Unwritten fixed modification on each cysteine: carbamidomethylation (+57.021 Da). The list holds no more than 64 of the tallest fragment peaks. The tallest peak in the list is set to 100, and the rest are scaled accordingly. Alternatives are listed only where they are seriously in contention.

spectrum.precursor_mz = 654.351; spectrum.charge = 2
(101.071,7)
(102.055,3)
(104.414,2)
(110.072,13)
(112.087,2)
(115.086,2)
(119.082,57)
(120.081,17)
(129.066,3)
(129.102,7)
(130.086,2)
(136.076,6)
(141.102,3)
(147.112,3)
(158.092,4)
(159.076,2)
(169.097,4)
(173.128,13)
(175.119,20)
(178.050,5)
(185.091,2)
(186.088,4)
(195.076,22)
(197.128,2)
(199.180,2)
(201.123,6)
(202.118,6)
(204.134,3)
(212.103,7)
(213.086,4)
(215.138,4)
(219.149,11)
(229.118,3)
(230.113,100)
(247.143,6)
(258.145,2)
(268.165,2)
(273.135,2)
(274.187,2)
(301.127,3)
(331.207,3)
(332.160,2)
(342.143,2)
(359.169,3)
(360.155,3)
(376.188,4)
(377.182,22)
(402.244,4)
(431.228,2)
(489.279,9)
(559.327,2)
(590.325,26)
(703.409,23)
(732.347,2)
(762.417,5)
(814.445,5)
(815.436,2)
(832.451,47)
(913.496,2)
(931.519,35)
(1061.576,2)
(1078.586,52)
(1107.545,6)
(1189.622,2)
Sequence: TQFVEITSAGVR (prob. 0.99)
PTMs: none
Calculated monoisotopic mass: 1306.6881 Da
Peaks accounted for: 175.12 -> y1 | 274.19 -> y2 | 331.21 -> y3 | 402.24 -> y4 | 489.28 -> y5 | 590.33 -> y6 | 703.41 -> y7 | 832.45 -> y8 | 931.52 -> y9 | 1078.59 -> y10 | 230.11 -> b2 | 377.18 -> b3 | 158.09 -> y1-NH3 | 814.45 -> y8-H2O | 1189.62 -> y11-NH3 | 212.10 -> b2-H2O | 213.09 -> b2-NH3 | 359.17 -> b3-H2O | 360.16 -> b3-NH3 | 202.12 -> a2 | 129.07 -> int(AG) | 159.08 -> int(SA) | 197.13 -> int(IT-H2O) | 201.12 -> int(VE-CO) | 215.14 -> int(IT) | 219.15 -> int(FV-CO) | 229.12 -> int(VE) | 247.14 -> int(FV) | 376.19 -> int(FVE) | 101.07 -> imm(Q) | 102.06 -> imm(E) | 112.09 -> imm(R-NH3) | 120.08 -> imm(F)

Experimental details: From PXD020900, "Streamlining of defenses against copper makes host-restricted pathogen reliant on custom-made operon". Derived from Bordetella bronchiseptica. Sample conditions: material: cells; medium: Stainer-Scholte medium. Proteolysis was carried out with trypsin. The measurements were made on Q Exactive.